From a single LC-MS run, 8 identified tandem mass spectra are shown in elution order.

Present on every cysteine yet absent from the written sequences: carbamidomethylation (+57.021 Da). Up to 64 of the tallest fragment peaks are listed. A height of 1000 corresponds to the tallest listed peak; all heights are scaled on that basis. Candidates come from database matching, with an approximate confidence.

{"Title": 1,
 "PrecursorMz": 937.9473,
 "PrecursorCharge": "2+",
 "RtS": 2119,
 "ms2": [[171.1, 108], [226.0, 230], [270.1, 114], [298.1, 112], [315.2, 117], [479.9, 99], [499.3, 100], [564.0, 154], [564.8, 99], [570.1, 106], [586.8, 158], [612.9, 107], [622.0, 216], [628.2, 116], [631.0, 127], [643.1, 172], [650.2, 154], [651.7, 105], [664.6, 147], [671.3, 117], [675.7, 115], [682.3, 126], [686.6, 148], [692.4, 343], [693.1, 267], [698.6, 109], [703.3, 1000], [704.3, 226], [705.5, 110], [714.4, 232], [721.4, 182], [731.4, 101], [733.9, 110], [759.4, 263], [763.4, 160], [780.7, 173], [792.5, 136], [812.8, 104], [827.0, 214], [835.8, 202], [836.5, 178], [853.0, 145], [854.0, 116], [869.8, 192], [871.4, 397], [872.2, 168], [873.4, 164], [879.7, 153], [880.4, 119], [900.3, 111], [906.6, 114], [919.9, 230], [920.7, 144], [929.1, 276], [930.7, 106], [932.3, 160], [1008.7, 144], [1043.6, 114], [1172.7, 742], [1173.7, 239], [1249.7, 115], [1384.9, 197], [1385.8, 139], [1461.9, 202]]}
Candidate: GLDQPKPHGLETN[+0.9840]GPQAD (0.95)
Interpreted peaks: b2 (171.1), y3-H2O (315.2), y7 (703.3), y7+i (704.3), y14^2 (731.4), y16^2 (853.0), b17^2 (871.4), precursor-H2O^2 (929.1), b10 (1043.6), b11 (1172.7), b11+i (1173.7), y14 (1461.9)

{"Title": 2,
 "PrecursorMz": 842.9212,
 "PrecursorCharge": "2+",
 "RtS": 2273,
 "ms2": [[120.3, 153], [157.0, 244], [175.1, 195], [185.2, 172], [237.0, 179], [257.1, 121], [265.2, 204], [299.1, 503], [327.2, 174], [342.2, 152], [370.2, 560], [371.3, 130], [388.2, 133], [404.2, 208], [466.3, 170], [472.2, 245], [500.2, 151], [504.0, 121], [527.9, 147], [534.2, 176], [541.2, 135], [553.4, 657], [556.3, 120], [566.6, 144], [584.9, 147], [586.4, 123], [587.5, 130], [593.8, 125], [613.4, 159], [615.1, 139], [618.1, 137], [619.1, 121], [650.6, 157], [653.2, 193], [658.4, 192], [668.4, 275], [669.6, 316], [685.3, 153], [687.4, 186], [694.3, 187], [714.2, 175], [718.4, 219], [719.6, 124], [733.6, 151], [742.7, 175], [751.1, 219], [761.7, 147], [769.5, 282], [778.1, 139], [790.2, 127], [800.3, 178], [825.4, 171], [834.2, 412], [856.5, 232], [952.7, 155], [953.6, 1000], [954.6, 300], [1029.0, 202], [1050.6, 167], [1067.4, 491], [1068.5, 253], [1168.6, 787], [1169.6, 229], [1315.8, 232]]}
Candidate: ALNAFTNPSTN[+0.9840]SYKR (0.99)
Interpreted peaks: F immonium (120.3), y1 (175.1), b2 (185.2), b3 (299.1), a4 (342.2), b4 (370.2), b4+i (371.3), y3 (466.3), b5-NH3 (500.2), y4 (553.4), y10^2 (584.9), b6 (618.1), y11^2 (658.4), y5 (668.4), y13^2 (751.1), y6 (769.5), precursor-H2O^2 (834.2), y7 (856.5), y8 (953.6), y8+i (954.6), y9 (1067.4), y9+i (1068.5), y10 (1168.6), y10+i (1169.6), y11 (1315.8)

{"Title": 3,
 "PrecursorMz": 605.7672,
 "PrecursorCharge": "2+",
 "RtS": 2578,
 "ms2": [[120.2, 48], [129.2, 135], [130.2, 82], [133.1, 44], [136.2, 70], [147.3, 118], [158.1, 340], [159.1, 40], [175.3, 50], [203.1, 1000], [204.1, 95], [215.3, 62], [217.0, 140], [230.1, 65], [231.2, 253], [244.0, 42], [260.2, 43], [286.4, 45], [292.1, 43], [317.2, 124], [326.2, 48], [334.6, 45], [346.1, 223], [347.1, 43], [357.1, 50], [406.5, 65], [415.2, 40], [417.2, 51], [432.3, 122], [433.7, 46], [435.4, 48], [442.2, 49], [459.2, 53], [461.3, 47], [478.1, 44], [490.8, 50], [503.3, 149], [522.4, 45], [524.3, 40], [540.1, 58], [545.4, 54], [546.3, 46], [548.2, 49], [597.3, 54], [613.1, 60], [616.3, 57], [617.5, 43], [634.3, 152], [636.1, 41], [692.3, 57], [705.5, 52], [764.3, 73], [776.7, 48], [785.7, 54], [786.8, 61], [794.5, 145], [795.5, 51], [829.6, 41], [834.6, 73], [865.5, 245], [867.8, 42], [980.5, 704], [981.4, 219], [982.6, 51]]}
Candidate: MVDACMAN[+0.9840]GIK (0.99)
Interpreted peaks: y1-H2O (129.2), y1 (147.3), a2 (203.1), b2 (231.2), y2 (260.2), y3 (317.2), b3 (346.1), y4-NH3 (415.2), b4 (417.2), y4 (432.3), y5 (503.3), y6 (634.3), y7 (794.5), y7+i (795.5), y8 (865.5), y9 (980.5), y9+i (981.4)

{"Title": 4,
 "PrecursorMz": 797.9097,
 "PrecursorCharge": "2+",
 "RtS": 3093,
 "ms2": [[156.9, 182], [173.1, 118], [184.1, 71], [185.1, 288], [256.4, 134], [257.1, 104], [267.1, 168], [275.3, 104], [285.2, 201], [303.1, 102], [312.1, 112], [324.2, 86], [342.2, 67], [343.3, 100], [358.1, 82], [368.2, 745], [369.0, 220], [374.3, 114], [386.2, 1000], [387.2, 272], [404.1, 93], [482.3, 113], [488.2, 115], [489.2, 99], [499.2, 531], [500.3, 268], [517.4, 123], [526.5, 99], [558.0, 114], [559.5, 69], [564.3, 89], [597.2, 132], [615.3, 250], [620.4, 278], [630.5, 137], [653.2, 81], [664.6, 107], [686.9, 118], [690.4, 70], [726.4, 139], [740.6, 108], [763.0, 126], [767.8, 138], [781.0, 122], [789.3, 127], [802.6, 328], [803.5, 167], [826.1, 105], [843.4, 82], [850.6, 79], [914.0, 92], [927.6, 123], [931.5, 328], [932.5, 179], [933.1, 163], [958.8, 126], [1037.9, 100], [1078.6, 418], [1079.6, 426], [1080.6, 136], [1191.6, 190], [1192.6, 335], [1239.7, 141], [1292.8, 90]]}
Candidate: [+43.0058]-GTTTLFEGDAANVKK (0.90)
Interpreted peaks: b2-H2O (184.1), y2 (275.3), b3-H2O (285.2), b3 (303.1), y3 (374.3), b4-H2O (386.2), b4-H2O+i (387.2), b4 (404.1), b5-H2O (499.2), b5 (517.4), y5 (559.5), y6 (630.5), y8 (802.6), y8+i (803.5), b8 (850.6), y9 (931.5), y9+i (932.5), y10 (1078.6), a11 (1079.6), y11 (1191.6), y12 (1292.8)

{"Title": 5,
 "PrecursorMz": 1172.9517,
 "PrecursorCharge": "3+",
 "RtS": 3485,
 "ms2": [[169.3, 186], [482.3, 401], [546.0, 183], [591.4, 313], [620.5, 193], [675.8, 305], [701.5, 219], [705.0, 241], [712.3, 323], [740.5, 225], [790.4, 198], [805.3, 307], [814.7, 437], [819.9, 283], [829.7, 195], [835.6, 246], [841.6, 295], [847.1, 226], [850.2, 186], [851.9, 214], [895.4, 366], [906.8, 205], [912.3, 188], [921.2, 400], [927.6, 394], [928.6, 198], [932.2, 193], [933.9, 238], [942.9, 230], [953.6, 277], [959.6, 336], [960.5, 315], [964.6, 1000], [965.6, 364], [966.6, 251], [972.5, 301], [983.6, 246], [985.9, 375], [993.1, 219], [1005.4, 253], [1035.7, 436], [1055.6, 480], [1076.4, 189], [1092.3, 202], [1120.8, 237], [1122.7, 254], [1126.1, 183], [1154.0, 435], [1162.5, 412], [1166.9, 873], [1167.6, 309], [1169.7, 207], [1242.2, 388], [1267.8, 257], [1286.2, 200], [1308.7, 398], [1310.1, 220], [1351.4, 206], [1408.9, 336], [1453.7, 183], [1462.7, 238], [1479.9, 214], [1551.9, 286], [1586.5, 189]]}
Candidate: GSADRLTLIQGGPAGATTGVAAAATGQSAPAGGTVHAVR via the M+1 peak (0.90)
Interpreted peaks: y4 (482.3), b7 (701.5), y15^2 (705.0), y16^2 (740.5), b8 (814.7), y19^2 (847.1), b9 (927.6), b9+i (928.6), y10 (964.6), y10+i (965.6), b22^2 (983.6), y11 (1035.7), b10 (1055.6), y12 (1122.7), y38^3 (1154.0), precursor-H2O^3 (1166.9), b12 (1169.7), b29-H2O^2 (1267.8), y30-H2O^2 (1286.2), y15 (1408.9), y16 (1479.9), b36^2 (1586.5)

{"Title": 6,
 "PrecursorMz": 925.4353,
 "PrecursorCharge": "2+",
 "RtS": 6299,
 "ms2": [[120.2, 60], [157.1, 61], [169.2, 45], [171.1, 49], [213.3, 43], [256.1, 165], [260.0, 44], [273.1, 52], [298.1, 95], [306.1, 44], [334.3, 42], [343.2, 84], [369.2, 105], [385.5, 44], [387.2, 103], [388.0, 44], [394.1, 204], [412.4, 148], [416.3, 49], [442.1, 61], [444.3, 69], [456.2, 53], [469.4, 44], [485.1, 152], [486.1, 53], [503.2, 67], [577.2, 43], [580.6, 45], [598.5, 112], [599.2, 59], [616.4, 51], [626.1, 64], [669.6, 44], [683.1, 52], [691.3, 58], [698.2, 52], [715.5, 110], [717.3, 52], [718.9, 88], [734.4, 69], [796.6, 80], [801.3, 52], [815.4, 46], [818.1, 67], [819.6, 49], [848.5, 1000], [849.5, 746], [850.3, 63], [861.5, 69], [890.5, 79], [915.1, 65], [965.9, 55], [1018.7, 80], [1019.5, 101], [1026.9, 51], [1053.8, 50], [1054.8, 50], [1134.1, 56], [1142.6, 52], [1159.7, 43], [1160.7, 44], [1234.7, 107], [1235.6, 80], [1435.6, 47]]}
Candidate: [+43.0058]-LVCSITDGIPAQDMMR (0.90)
Interpreted peaks: b2 (256.1), y2 (306.1), b3 (416.3), b4-H2O (485.1), b4-H2O+i (486.1), b4 (503.2), b5-H2O (598.5), b5 (616.4), b6 (717.3), y6-NH3 (734.4), y7 (848.5), a8 (861.5), y9 (1018.7), y11 (1234.7), y11+i (1235.6)

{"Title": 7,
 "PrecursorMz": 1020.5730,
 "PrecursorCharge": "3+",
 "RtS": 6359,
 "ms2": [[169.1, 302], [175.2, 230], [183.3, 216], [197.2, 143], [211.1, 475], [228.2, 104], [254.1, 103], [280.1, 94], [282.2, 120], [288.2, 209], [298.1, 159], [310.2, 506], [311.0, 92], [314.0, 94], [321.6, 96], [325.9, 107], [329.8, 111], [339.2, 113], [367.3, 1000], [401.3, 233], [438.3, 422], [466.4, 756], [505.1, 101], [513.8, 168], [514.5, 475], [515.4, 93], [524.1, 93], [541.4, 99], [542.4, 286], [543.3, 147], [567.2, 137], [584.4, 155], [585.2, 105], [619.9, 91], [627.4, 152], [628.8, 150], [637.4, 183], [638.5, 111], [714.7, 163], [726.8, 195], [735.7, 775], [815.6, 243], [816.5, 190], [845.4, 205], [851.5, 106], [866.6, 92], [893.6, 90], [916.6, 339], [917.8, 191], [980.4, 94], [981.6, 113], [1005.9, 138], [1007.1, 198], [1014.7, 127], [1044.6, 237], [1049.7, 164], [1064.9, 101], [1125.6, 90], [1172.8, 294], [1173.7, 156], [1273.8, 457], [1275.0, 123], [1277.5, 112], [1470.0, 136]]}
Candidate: GVPLVPSDK[+43.0058]LPIDTDPVTGAQTTSILLLR (0.85)
Interpreted peaks: y1 (175.2), b3 (254.1), y2 (288.2), b7^2 (325.9), b4 (367.3), y3 (401.3), a5 (438.3), b5 (466.4), y4 (514.5), y4+i (515.4), y5 (627.4), y12^2 (637.4), y14^2 (735.7), y7 (815.6), y8 (916.6), precursor-H2O^3 (1014.7), y9 (1044.6), b10 (1049.7), y11 (1172.8), y12 (1273.8), y12+i (1275.0), y14 (1470.0)

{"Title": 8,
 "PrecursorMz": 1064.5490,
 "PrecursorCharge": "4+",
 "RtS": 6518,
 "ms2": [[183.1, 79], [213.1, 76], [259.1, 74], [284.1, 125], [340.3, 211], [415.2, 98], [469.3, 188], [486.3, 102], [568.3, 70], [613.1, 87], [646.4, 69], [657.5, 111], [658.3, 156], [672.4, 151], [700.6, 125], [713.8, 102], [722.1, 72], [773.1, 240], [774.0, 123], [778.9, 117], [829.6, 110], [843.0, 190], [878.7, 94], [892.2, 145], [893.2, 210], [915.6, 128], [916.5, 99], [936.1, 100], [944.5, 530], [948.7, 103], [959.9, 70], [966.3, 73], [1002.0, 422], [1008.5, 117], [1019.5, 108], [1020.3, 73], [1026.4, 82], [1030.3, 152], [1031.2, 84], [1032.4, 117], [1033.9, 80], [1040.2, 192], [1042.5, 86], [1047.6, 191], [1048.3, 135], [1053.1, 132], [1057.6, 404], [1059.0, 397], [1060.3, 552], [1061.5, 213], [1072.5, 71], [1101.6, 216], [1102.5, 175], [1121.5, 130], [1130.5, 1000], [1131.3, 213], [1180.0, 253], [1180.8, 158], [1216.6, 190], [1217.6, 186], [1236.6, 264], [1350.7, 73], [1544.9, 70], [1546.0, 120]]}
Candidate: SPVMAWNEWDPLEEVIVGSLDGATIPTHHLTVIFNLPR via the M+1 peak (0.85) / SPVMAWN[+0.9840]EWDPLEEVIVGSLDGATIPTHHLTVIFNLPR (0.10)
Interpreted peaks for the first candidate: b3 (284.1), b4 (415.2), b5 (486.3), y5 (646.4), b11^2 (657.5), b6 (672.4), y13^2 (773.1), y14^2 (829.6), b14^2 (843.0), b8 or y16^2 (915.6), y17^2 (944.5), y8 (959.9), y18^2 (1002.0), y19^2 (1057.6), precursor-H2O^4 (1060.3), y9 (1072.5), b9 or y20^2 (1101.6), y21^2 (1130.5), y22^2 (1180.0), b10 (1216.6), y23^2 (1236.6), y25^2 (1350.7), y13 (1544.9)

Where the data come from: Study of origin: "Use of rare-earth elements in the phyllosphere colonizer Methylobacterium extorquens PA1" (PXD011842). The biological material was derived from Methylorubrum extorquens PA1. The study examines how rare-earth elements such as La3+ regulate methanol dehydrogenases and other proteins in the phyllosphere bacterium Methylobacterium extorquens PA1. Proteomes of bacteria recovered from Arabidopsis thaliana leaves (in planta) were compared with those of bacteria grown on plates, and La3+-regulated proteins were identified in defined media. The sample: strain: PA1; material: bacterial cells. Protease used: trypsin. The mass spectrometer used was Orbitrap Fusion, with HCD as the fragmentation method. Expect fragment mass errors of up to 0.5 m/z.